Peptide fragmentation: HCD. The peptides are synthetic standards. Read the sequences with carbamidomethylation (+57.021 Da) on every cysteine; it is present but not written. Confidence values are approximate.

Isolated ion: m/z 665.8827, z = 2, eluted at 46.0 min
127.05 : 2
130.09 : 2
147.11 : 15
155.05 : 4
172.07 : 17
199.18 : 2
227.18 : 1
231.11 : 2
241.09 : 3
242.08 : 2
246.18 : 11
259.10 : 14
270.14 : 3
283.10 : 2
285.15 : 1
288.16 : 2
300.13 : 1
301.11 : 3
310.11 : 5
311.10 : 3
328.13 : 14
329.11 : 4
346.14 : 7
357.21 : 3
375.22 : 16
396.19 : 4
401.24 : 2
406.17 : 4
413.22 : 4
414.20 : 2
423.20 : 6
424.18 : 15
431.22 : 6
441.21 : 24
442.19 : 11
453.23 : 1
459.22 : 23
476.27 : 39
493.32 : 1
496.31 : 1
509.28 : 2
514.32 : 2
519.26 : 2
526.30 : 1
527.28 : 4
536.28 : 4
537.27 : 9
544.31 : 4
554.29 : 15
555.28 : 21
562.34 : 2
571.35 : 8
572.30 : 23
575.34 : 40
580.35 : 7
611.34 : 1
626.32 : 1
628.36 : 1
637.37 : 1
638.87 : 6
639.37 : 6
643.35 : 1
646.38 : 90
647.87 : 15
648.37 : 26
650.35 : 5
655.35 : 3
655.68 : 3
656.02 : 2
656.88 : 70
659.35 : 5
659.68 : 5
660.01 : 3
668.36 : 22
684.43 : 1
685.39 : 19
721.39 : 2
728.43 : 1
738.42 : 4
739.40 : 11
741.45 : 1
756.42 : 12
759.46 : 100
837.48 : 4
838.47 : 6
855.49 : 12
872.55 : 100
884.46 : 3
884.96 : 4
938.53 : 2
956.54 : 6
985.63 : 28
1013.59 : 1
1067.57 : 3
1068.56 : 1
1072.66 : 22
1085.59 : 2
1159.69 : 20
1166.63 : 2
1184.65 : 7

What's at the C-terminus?
K, that is, lysine.

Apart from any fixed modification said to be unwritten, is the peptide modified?
Negative.

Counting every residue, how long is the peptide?
The peptide has 13 residues.

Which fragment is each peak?
130.09 y1-NH3, 147.11 y1, 155.05 b2-NH3, 172.07 b2, 199.18 int LL-CO, 227.18 int LL, 231.11 a3, 241.09 b3-H2O, 242.08 b3-NH3, 246.18 y2, 259.10 b3, 270.14 int SSL-H2O, 288.16 int SSL, 328.13 b4-H2O, 329.11 b4-NH3, 346.14 b4, 357.21 y3-H2O, 375.22 y3, 401.24 int SSLL, 431.22 a5, 441.21 b5-H2O, 442.19 b5-NH3, 459.22 b5, 476.27 y4, 493.32 y9++, 544.31 a6, 554.29 b6-H2O, 555.28 b6-NH3, 571.35 y11-H2O++, 572.30 b6, 575.34 y5, 580.35 y11++, 628.36 y6-H2O, 637.37 y12++, 646.38 y6, 656.88 precursor-H2O++, 668.36 b7-NH3, 685.39 b7, 728.43 a8, 738.42 b8-H2O, 739.40 b8-NH3, 741.45 y7-H2O, 756.42 b8, 759.46 y7, 837.48 b9-H2O, 838.47 b9-NH3, 855.49 b9, 872.55 y8, 938.53 b10-H2O, 956.54 b10, 985.63 y9, 1067.57 b11-H2O, 1068.56 b11-NH3, 1072.66 y10, 1085.59 b11, 1159.69 y11, 1166.63 b12-H2O, 1184.65 b12

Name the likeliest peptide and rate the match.
GNSSLLLAVTEVK (very strong)

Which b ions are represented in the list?
b2, b3, b4, b5, b6, b7, b8, b9, b10, b11 and b12.

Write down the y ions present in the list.
y1, y2, y3, y4, y5, y6, y7, y8, y9, y10, y11 and y12.

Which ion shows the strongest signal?
m/z 872.55, ion y8, the last 8 residues (LLAVTEVK), charge 1+.

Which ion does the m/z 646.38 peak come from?
m/z 646.38 is assigned as y6, that is, the last 6 residues (AVTEVK), charge 1+.